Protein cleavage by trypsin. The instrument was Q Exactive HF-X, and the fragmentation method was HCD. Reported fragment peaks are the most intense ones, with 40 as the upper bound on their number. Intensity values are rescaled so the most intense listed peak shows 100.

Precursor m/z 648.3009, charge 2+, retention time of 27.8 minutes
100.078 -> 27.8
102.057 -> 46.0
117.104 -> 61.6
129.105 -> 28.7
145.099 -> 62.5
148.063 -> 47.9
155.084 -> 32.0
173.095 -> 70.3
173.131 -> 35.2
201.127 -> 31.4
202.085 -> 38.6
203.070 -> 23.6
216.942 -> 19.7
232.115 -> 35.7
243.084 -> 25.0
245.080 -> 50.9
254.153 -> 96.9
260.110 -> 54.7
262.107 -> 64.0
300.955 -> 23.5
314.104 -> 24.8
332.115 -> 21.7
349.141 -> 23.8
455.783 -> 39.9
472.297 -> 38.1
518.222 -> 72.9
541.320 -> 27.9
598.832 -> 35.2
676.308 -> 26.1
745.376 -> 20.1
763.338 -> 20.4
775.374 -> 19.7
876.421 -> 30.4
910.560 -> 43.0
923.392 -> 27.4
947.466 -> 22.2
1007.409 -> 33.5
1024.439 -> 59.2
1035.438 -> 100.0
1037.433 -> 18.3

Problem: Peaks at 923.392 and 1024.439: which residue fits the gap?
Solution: Taking the difference yields 101.047, in agreement with threonine (T), residue mass 101.048.

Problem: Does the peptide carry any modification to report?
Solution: Nope.

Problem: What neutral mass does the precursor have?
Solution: 1294.587 Da, found by subtracting 1.00728 from the m/z and multiplying the difference by 2.

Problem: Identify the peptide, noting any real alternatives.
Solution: ATVTDKEMASNE (prob. 99%)

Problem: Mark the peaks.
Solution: y1+ at 148.063, y2+ at 262.107, y3+ at 349.141, y8+ at 923.392, y9+ at 1024.439, b2+ at 173.095, b7+ at 745.376, b8+ at 876.421, b9+ at 947.466, y2-NH3+ at 245.080, y3-NH3+ at 332.115, y9-NH3+ at 1007.409, b2-H2O+ at 155.084, b3-H2O+ at 254.153, a2+ at 145.099, int. TV-CO at 173.131, int. TV at 201.127, int. SN at 202.085, imm E at 102.057

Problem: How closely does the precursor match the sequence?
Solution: The mass error is +12.5 ppm, as the calculated m/z is 648.2928.

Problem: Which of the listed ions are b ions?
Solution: b2, b7, b8 and b9.

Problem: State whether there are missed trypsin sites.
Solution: 1 missed, following K6.